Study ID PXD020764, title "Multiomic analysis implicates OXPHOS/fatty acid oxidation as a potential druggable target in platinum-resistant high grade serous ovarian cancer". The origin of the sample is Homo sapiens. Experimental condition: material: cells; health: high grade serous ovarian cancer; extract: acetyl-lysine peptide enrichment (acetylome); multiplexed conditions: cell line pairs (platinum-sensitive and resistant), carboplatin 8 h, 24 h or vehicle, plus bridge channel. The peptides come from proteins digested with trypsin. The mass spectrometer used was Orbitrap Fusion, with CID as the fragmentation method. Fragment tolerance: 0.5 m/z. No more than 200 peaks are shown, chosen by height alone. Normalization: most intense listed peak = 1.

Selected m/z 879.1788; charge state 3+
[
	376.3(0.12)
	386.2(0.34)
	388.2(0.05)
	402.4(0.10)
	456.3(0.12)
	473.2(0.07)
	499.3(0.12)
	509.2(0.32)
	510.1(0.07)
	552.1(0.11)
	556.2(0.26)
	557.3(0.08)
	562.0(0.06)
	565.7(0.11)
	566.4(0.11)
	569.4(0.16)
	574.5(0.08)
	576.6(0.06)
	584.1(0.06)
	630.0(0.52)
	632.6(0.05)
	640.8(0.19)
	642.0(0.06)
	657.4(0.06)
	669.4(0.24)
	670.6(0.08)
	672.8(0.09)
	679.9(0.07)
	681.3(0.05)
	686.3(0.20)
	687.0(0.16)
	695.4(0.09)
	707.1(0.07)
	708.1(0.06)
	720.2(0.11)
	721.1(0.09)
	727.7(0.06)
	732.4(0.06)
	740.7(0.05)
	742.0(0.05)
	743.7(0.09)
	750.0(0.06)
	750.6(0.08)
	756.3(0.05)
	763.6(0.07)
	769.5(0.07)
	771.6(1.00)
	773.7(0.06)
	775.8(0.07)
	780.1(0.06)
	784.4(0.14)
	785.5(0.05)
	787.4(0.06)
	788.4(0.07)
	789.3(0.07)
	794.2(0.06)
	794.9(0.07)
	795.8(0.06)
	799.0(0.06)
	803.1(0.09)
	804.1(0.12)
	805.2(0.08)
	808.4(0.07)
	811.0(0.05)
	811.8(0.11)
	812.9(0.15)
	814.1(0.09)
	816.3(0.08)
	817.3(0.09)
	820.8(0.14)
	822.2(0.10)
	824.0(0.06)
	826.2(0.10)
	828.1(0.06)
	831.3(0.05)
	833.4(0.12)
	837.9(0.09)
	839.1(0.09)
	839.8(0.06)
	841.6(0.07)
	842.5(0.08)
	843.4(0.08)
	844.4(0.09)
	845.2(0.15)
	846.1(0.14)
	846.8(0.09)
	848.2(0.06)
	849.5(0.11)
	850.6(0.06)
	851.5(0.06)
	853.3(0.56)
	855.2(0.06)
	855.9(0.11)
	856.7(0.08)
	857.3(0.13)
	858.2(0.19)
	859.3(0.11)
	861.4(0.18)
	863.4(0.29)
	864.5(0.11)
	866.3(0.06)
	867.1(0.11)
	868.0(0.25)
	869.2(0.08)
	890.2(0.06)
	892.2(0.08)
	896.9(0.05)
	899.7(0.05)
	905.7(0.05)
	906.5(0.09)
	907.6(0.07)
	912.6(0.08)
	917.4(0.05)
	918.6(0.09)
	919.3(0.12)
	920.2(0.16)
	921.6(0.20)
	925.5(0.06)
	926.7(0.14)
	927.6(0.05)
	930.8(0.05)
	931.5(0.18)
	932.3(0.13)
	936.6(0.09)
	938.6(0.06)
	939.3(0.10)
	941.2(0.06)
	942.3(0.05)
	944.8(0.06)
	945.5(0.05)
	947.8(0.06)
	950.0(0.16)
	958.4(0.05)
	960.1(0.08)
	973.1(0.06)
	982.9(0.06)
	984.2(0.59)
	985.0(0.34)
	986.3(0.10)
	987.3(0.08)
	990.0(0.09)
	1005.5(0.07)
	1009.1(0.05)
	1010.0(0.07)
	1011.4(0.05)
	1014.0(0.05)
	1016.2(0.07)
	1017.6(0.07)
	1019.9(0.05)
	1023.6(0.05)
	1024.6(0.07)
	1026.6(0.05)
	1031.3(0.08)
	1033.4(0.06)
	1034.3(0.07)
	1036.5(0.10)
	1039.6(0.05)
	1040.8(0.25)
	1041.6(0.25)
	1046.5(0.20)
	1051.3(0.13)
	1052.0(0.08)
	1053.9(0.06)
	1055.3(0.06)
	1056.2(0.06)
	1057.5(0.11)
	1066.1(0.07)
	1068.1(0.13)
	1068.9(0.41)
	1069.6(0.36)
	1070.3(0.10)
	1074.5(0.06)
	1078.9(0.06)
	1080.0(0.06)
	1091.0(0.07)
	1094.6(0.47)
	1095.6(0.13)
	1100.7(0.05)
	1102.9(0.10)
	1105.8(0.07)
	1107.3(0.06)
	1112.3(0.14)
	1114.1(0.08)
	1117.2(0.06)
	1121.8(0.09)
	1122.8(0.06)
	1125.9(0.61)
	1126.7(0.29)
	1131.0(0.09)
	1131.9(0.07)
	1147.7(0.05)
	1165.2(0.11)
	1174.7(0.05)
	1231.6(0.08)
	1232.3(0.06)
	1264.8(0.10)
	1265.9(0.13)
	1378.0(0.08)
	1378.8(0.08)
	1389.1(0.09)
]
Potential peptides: {"(tmt)-LILPHVDIQLK(ac)YFDLGLPNR": "firm, 99%"}
Molecular formula: C122[13C]4H200N29[15N]O31 | Calculated monoisotopic mass: 2634.5100 Da | Precursor error: +1.7 ppm | Matched intensity: 28% | From protein: Isocitrate dehydrogenase [NADP], mitochondrial (IDH2, P48735) | Position in protein: 70-89 | Neutral mass: 2634.515 Da | Order not shown by the fragments: L1-I2, P4-H5, V6-D7, I8-Q9, L10-K11, P18-R20
Assignments: 386.2 y3 | 499.3 y4 | 669.4 y6 | 784.4 y7 | 931.5 y8 | 1094.6 y9 | 456.3 b2 | 569.4 b3 | 402.4 b5 2+ | 1017.6 b7 | 509.2 b7 2+ | 630.0 b9 2+ | 771.6 b11 2+ | 853.3 b12 2+ | 926.7 b13 2+ | 984.2 b14 2+ | 1040.8 b15 2+ | 1068.9 b16 2+ | 1125.9 b17 2+ | 1095.6 y9 isotope